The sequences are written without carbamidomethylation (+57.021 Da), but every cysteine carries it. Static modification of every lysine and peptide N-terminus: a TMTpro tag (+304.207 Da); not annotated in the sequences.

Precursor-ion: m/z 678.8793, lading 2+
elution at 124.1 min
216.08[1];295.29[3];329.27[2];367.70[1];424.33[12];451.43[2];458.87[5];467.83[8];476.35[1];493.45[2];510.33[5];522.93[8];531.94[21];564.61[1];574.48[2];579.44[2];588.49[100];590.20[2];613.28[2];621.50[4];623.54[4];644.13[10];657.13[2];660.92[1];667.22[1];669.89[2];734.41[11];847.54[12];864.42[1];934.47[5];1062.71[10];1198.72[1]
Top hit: NMALLSQLY - 99%
Modifications: only the fixed ones
Chemical formula: C55[13C]7H102N12[15N]2O17S
Calculated monoisotopic mass: 1355.7444 Da
Mass error: -0.2 ppm
Explained intensity: 23%
Protein match: ELAV-like protein 1 (Elavl1, P70372)
Ions assigned:
216.08[1] = ?;295.29[3] = y2;329.27[2] = ?;367.70[1] = ?;424.33[12] = ?;451.43[2] = ?;458.87[5] = ?;467.83[8] = ?;476.35[1] = ?;493.45[2] = ?;510.33[5] = y4;522.93[8] = ?;531.94[21] = ?;564.61[1] = ?;574.48[2] = ?;579.44[2] = ?;588.49[100] = ?;590.20[2] = ?;613.28[2] = ?;621.50[4] = b3;623.54[4] = y5;644.13[10] = ?;657.13[2] = ?;660.92[1] = ?;667.22[1] = ?;669.89[2] = precursor-H2O^2;734.41[11] = b4;847.54[12] = b5;864.42[1] = ?;934.47[5] = b6;1062.71[10] = b7;1198.72[1] = ?

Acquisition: Sampled organism(s): Mus musculus. The peptides result from digestion with trypsin. Fragment spectra were generated by CID and measured on Orbitrap Eclipse. Fragment tolerance: 0.5 m/z.